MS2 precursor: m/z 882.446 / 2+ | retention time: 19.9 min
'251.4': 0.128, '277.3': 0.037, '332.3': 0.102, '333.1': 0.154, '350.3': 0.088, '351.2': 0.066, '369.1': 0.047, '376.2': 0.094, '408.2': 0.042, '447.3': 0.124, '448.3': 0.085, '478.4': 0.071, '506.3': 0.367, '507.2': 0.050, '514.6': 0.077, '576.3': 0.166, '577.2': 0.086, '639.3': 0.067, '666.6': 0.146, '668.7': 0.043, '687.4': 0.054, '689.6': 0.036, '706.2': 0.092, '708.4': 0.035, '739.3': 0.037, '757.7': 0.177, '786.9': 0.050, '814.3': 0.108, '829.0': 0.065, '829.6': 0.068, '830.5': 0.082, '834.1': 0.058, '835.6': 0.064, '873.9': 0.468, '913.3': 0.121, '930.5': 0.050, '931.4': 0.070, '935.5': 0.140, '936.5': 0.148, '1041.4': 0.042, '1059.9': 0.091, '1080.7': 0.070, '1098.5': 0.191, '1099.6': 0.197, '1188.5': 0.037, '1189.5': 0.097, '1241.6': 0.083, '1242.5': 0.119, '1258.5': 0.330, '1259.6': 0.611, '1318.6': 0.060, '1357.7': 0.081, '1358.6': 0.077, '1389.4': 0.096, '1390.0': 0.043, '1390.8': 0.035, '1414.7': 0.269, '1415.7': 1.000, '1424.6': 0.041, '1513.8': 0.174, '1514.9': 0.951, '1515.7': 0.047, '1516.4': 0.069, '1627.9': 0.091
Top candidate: HLVGVC[Carbamidomethyl]YTEEEAK[TMT6plex]
Est. probability: 0.99
Mods: carbamidomethylation on C6 and a TMT 6/10/11-plex tag on K13; Matched intensity: 42%; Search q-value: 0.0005; From protein: Cytochrome c1, heme protein, mitochondrial (Cyc1, Q9D0M3); Residues: 134-146
Annotation:
251.4 → b2
332.3 → b3-H2O
350.3 → b3
376.2 → y1
447.3 → y2
478.4 → a5
506.3 → b5
507.2 → b5 isotope
576.3 → y3
666.6 → b6
687.4 → y4-H2O
757.7 → y11++
814.3 → y12++
829.6 → b7
873.9 → precursor-H2O++
930.5 → b8
935.5 → y6
1041.4 → b9-H2O
1080.7 → y7-H2O
1098.5 → y7
1188.5 → b10
1241.6 → y8-NH3
1258.5 → y8
1357.7 → y9
1358.6 → y9 isotope
1414.7 → y10
1513.8 → y11

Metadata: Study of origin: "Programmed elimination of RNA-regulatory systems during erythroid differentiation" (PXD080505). Species listed for the study: Homo sapiens and Mus musculus. Recorded for this sample: material: sorted blood reticulocytes; method: TMT multiplexed, SPS-MS3 with FAIMS; fraction: BPRP fraction 05. Enzymatic digestion was performed using trypsin. Which fragmentation method? CID. Fragment masses are of low resolution, good to about 0.5 m/z.